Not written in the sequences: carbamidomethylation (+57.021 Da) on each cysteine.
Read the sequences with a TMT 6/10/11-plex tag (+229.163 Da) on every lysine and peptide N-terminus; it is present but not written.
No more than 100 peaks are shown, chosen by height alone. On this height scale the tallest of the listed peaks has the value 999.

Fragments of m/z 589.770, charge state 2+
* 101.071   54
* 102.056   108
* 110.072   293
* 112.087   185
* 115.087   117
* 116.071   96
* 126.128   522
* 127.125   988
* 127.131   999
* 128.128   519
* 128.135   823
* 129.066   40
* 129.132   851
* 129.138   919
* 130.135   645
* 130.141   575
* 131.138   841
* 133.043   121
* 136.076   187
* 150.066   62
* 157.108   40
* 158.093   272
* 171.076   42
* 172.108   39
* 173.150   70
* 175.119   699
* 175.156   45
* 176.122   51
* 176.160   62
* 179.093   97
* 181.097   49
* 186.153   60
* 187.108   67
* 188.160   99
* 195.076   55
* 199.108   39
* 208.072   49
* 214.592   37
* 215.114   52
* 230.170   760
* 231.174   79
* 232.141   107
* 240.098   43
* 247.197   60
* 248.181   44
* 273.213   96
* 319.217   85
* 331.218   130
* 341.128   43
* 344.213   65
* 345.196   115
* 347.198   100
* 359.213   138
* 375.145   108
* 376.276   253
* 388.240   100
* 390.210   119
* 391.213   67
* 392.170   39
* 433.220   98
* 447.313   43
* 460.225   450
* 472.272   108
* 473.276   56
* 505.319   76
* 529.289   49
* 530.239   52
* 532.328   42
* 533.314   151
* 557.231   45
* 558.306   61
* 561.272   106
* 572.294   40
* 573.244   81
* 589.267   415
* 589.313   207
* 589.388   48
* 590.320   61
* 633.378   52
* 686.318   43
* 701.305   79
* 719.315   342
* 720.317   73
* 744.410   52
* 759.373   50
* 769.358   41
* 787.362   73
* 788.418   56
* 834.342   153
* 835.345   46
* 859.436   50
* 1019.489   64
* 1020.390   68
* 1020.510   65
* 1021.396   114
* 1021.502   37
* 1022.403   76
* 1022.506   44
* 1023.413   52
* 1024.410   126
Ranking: {"DDEPTCGR": "99%"}
Mods: only the fixed ones; Elemental formula: C43[13C]4H76N13[15N]O19S; Intensity explained: 69%; Organism: Mus musculus; Observed mass: 1177.525 Da
Ion assignments: 175.119: y1, 232.141: y2, 392.170: y3, 719.315: y6, 834.342: y7, 345.196: b1, 460.225: b2, 686.318: b4, 787.362: b5, 157.108: y1-H2O, 158.093: y1-NH3, 215.114: y2-NH3, 375.145: y3-NH3, 573.244: y5-NH3, 701.305: y6-H2O, 769.358: b5-H2O, 561.272: a3, 759.373: a5, 102.056: E immonium, 112.087: R-NH3 immonium, 133.043: C(cam) immonium, 230.170: whole tag, 126.128: reporter, 127.125: reporter, 127.131: reporter, 128.128: reporter, 128.135: reporter, 129.132: reporter, 129.138: reporter, 130.135: reporter, 130.141: reporter, 131.138: reporter, 176.122: y1 iso1, 231.174: whole tag iso1, 720.317: y6 iso1, 835.345: y7 iso1

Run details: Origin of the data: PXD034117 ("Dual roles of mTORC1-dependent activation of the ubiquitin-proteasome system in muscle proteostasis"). The sample is from Mus musculus. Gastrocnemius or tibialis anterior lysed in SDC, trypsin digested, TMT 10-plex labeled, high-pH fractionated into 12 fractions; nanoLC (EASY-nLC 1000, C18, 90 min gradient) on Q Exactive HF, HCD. The sample: material: skeletal muscle. Protease for the digest: trypsin. Mass spectrometer: Q Exactive HF.